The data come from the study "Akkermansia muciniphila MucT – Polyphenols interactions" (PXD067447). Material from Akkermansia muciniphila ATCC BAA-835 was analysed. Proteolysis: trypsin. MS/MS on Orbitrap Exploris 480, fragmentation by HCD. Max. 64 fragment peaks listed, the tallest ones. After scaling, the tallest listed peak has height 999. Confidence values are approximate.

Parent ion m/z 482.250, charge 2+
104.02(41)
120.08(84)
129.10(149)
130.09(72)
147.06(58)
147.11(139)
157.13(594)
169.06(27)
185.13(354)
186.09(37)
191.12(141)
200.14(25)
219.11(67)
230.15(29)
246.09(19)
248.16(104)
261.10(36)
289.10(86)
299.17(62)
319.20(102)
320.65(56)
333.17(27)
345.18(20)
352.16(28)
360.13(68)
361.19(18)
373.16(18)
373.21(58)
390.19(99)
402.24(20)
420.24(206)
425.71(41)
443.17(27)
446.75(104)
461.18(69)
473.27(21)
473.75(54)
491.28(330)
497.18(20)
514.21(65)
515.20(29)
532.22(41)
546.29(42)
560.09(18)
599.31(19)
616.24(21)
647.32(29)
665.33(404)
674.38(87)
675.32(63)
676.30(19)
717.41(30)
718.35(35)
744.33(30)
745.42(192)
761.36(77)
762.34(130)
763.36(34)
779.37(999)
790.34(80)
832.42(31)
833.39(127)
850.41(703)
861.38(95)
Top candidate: LANC(pam)ATATK (confidence 0.90)
Formula: C39H70N12O14S
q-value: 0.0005
Protein match: Large ribosomal subunit protein uL18 (rplR, B2UQM6)
Stretches of unproven order: none
Assigned peaks: y_7 = 779.37; y_8 = 850.41; a_2 = 157.13; y_6 = 665.33; b_2 = 185.13; y_5 = 491.28; y_4 = 420.24; y_1-H2O = 129.10; y_1 = 147.11; y_7-NH3 = 762.34; y_8-NH3 = 833.39; y_2 = 248.16; y_3 = 319.20; y_7++ = 390.19; NC(pam) internal = 289.10; y_7-H2O = 761.36; y_1-NH3 = 130.09; NC(pam)AT internal = 461.18; ANC(pam) internal = 360.13; b_3 = 299.17; y_8++ = 425.71; AN internal = 186.09; NC(pam)-CO internal = 261.10; y_2-H2O = 230.15; y_6-H2O = 647.32; y_6++ = 333.17; y_5-H2O = 473.27; y_4-H2O = 402.24; C(pam)A internal = 246.09